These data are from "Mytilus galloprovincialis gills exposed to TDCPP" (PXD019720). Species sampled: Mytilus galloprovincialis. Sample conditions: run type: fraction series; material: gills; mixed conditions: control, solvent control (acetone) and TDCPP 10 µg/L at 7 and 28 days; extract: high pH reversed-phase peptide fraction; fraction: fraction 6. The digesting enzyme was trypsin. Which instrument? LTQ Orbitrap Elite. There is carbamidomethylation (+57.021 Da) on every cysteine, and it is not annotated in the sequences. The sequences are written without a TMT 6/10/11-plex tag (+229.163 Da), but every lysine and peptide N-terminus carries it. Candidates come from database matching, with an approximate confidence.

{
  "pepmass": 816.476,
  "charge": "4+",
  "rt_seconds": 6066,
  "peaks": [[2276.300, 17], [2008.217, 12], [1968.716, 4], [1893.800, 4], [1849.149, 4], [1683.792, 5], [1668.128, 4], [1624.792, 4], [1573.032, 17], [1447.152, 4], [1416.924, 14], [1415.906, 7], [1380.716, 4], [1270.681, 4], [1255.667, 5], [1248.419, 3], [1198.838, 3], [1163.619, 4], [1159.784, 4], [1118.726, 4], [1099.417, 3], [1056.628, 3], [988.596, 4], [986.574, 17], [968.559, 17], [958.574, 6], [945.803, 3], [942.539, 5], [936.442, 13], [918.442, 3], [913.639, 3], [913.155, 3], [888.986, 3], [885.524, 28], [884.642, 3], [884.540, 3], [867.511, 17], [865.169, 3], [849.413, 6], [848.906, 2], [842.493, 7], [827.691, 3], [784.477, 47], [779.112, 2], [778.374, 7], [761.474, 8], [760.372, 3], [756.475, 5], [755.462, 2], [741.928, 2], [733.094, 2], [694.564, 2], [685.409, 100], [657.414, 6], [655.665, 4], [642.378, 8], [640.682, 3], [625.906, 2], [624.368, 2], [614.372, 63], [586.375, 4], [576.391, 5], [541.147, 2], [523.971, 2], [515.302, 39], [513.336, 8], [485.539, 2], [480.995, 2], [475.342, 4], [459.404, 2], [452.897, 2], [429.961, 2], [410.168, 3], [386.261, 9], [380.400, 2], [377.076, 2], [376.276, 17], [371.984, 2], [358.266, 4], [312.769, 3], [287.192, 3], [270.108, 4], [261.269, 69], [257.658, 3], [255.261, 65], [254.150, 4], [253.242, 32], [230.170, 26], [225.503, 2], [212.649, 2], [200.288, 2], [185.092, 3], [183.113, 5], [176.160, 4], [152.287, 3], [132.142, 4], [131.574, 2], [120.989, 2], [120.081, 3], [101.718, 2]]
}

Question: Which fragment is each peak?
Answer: 376.276 [y1 +K]; 475.342 [y2 +V]; 576.391 [y3 +T]; 761.474 [y5 +GQ]; 1118.726 [y6 +K]; 1573.032 [y8 +PK]; 2008.217 [y12]; 287.192 [b1 +G]; 386.261 [b2 +V]; 515.302 [b3 +E]; 614.372 [b4 +V]; 685.409 [b5 +A]; 784.477 [b6 +V]; 885.524 [b7 +T]; 986.574 [b8 +T]; 1255.667 [b11 +PGD]; 867.511 [b7-H2O]; 968.559 [b8-H2O]; 358.266 [a2]; 586.375 [a4]; 657.414 [a5]; 958.574 [a8]; 270.108 [PGD internal]; 230.170 [intact tag]

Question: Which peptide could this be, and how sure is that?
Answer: GVEVAVTTPGDGTNYPKKGQTVK
Match probability: 99%

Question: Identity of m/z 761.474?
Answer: The peak at m/z 761.474 is the ion y5, which here means the last 5 residues (GQTVK), charge 1+.

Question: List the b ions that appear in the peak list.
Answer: b1, b2, b3, b4, b5, b6, b7, b8 and b11.